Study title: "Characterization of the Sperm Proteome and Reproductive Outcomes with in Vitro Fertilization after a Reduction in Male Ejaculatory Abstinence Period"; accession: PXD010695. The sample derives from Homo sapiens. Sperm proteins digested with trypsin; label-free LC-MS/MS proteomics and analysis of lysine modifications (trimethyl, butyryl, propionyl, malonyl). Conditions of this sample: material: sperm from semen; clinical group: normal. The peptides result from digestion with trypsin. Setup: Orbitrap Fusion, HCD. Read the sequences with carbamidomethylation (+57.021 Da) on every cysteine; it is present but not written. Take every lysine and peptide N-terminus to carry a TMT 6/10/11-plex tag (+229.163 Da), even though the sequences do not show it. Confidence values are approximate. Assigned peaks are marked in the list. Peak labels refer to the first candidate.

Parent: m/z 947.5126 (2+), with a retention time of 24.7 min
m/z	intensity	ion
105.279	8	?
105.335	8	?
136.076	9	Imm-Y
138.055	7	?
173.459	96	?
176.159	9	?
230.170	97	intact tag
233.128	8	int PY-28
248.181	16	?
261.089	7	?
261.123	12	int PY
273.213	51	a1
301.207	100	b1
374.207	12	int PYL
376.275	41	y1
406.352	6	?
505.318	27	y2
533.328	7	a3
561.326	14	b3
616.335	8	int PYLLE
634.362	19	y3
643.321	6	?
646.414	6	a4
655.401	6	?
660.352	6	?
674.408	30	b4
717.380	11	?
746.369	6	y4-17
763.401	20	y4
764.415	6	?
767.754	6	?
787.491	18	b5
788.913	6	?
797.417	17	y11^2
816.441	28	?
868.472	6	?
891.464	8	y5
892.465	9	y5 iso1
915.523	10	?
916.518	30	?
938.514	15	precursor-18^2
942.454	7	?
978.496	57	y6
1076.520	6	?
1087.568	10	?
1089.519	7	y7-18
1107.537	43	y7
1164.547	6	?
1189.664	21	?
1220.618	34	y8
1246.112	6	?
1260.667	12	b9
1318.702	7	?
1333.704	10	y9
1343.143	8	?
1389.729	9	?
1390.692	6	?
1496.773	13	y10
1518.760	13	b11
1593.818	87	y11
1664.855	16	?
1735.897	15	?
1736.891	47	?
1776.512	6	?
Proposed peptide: APYLLESQEEEK
Confidence in the match: 99%
Modified residues: only the fixed ones | Intensity explained: 64% | Bond coverage: 11 of 11 | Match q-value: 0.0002 | Source protein: Protein FAM228B (FAM228B, P0C875) | Taxon: Homo sapiens